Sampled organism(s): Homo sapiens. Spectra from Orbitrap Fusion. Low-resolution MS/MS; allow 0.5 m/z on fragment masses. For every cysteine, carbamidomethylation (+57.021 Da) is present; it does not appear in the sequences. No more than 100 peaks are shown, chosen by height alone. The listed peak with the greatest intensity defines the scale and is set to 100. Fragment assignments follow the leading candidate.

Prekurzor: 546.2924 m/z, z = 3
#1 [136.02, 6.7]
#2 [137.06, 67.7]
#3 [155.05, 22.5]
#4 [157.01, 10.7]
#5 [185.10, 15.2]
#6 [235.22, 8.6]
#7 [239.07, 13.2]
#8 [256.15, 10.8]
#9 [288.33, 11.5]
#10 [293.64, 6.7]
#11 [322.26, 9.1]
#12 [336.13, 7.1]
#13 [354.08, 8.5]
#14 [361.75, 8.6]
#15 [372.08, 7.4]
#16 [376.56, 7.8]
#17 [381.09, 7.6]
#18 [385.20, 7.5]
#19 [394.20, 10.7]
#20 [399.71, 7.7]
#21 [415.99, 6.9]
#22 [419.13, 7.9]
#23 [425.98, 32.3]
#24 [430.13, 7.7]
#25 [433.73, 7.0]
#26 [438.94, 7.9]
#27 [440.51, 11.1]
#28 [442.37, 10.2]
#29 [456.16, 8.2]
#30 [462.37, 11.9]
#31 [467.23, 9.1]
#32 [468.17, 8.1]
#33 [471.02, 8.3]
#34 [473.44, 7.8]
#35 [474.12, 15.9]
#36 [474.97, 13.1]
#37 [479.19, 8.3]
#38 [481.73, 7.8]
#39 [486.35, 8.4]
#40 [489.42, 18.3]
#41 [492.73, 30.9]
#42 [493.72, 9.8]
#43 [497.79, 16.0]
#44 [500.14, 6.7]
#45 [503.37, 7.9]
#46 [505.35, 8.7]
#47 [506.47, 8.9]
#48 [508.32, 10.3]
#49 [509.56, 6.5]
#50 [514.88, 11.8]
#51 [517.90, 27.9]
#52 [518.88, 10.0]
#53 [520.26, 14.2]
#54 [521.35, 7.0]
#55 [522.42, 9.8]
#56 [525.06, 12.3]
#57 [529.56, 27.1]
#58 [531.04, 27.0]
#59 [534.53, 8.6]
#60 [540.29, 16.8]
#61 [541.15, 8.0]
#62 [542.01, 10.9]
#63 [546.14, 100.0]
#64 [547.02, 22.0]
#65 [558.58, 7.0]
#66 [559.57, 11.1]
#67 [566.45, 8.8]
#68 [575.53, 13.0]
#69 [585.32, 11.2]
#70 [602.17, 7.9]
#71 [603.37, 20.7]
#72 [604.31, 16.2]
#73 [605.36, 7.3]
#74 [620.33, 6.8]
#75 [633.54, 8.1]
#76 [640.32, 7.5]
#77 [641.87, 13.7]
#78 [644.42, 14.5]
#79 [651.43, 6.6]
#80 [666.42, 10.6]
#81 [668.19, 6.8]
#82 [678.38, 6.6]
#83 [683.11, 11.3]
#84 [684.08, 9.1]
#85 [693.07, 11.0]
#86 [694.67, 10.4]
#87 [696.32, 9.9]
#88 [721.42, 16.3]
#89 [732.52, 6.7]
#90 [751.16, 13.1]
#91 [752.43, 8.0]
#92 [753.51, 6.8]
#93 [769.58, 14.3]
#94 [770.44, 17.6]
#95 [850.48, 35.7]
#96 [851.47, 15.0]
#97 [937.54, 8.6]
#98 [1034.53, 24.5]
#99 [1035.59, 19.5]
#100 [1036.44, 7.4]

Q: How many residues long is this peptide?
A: Its length is 15 residues.

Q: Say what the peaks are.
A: y1-H2O 137.06, y8 850.48, y8 2+ 425.98, y10 2+ 517.90, y10 1034.53, y1 155.05, b5 603.37, y10 isotope 1035.59, y8 isotope 851.47, b12 2+ 641.87, y14 2+ 751.16, b5-H2O 585.32, b7 2+ 394.20, y6 666.42, y4 442.37, y9 937.54, b9 2+ 486.35

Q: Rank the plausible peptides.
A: K(+8)IDTHPSPSHSSTVK(+8) 0.98

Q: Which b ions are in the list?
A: b5, b7, b9 and b12.

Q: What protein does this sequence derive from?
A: THO complex subunit 2 (THOC2, Q8NI27), residues 1411 to 1425.

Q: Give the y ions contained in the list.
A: y1, y4, y6, y8, y9, y10 and y14.